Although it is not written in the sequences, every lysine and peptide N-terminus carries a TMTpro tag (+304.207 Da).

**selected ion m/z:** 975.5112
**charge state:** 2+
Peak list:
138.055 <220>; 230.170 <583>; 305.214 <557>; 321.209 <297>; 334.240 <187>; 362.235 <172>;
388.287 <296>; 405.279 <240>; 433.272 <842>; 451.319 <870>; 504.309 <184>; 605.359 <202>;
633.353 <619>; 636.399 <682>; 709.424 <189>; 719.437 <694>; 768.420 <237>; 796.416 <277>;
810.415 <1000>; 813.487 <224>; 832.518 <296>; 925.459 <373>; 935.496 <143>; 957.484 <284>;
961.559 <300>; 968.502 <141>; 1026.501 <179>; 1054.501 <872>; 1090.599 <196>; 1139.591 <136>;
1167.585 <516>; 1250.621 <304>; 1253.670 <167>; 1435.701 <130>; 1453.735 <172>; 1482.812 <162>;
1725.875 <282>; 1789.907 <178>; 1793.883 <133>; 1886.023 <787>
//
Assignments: 451.319 (y1); 636.399 (y3); 433.272 (b1); 504.309 (b2); 633.353 (b3); 796.416 (b4); 925.459 (b5); 1054.501 (b6); 1167.585 (b7); 719.437 (y4-CH4SO); 832.518 (y5-CH4SO); 961.559 (y6-CH4SO); 1090.599 (y7-CH4SO); 1253.670 (y8-CH4SO); 1250.621 (b8-CH4SO); 1435.701 (b10-CH4SO); 405.279 (a1); 605.359 (a3); 768.420 (a4); 1026.501 (a6); 1139.591 (a7); 305.214 (tag ion)
Proposed sequence: QAEYEELM(ox)GQK (near certain)
Modifications: oxidation on M8 | Monoisotopic mass: 1949.0061 Da | Precursor mass error: +0.9 ppm | Matched intensity: 62% | Cleavages seen: 9 of 10 | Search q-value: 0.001 | Protein: GRIP1-associated protein 1 (Gripap1, Q8VD04) | Residues: 339-349 | Precursor neutral mass: 1949.008 Da | Order taken from the database: G9-Q10

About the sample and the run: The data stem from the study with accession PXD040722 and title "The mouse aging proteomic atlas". Sample from Mus musculus. The sample: strain: C57BL/6J; genotype: wild type; mixed in run: ages 6, 15, 24 and 30 months. Cleavage enzyme: trypsin. Instrument for these spectra: Orbitrap Fusion Lumos.